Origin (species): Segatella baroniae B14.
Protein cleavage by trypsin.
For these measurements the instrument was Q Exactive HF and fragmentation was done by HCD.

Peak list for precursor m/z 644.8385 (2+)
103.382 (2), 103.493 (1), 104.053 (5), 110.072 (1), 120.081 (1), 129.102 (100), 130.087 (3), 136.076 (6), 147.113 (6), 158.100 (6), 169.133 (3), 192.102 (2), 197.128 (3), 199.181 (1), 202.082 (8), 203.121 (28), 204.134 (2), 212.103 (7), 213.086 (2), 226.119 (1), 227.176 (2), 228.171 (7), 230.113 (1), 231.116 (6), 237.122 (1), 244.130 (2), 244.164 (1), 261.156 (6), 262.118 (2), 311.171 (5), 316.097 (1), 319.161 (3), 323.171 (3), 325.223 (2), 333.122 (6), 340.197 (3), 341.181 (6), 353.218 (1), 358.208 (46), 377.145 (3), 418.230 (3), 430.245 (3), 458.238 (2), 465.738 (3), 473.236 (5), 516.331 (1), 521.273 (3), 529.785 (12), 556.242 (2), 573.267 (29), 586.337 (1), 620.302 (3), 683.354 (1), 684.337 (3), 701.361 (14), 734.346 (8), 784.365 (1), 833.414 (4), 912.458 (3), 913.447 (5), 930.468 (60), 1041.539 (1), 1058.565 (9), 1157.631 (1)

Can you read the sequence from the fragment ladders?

At charge 2+, a precursor m/z of 644.8385 gives a neutral mass of 1287.662 Da.

Stepping through the y ions from the C-terminus, beginning from water plus a proton (19.018):
y1 147.113: +128.095 = K
y2 261.156: +114.043 = N
y3 358.208: +97.052 = P
y4 473.236: +115.028 = D
y5 620.302: +147.066 = F
y6 734.346: +114.044 = N
y7 833.414: +99.068 = V
y8 930.468: +97.054 = P
y9 1058.565: +128.097 = K
y10 1157.631: +99.066 = V
Delta (MH+ - last y): 131.04 = M

Sequence matched: MVKPVNFDPNK (theoretical mass 1287.665 Da).

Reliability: confident
Matched peaks: y1 +K at 147.113, y2 +N at 261.156, y3 +P at 358.208, y4 +D at 473.236, y5 +F at 620.302, y6 +N at 734.346, y7 +V at 833.414, y8 +P at 930.468, y8^2+ at 465.738, y9 +K at 1058.565, y9^2+ at 529.785, y10 +V at 1157.631, b2 +MV at 231.116, y1-18 at 129.102, y1-17 at 130.087, y2-17 at 244.130, y3-18 at 340.197, y3-17 at 341.181, y8-18 at 912.458, y9-17 at 1041.539, y9-17^2+ at 521.273, a2 at 203.121, int PV-28 at 169.133, int PV at 197.128, int PN at 212.103, int DP at 213.086, int VK at 228.171, int NF at 262.118, int PVN at 311.171, int VKP at 325.223, int NFD at 377.145, int PVNF at 458.238, int PVNFD at 573.267, M immonium at 104.053, F immonium at 120.081